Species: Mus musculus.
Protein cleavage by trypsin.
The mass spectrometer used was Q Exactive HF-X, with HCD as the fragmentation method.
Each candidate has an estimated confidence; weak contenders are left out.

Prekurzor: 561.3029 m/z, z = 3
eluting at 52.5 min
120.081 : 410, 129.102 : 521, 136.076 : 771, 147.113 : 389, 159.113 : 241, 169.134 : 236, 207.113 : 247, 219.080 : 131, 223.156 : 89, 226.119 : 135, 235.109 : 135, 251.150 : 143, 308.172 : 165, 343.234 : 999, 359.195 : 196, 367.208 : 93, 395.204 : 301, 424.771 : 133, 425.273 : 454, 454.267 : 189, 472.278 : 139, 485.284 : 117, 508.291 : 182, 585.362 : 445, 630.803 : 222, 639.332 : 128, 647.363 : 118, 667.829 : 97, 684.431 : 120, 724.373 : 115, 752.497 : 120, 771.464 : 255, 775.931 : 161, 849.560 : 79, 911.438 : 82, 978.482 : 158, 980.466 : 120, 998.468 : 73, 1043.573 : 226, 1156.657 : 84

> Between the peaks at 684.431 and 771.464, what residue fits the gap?
The residue matching the gap of 87.033 is serine (S), residue mass 87.032.

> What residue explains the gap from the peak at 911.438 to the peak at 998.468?
The match is serine (S): gap 87.030, residue mass 87.032.

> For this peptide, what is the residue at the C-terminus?
Lysine, K.

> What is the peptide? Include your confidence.
MSGLHISGQSVLEPVK
Posterior probability: 99%

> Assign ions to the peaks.
129.102 [y1-H2O], 147.113 [y1], 219.080 [b2], 223.156 [int LH-CO], 251.150 [int LH], 308.172 [int GLH], 343.234 [y3], 395.204 [int SGLH], 454.267 [y4-H2O], 472.278 [y4], 585.362 [y5], 639.332 [b6], 647.363 [y12++], 684.431 [y6], 771.464 [y7], 775.931 [y15++], 911.438 [b9], 980.466 [b10-H2O], 998.468 [b10], 1043.573 [y10], 1156.657 [y11]

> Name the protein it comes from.
Zinc finger protein 638 (Znf638, Q61464), residues 292 to 307 (not unique: other genes encoding it, 1).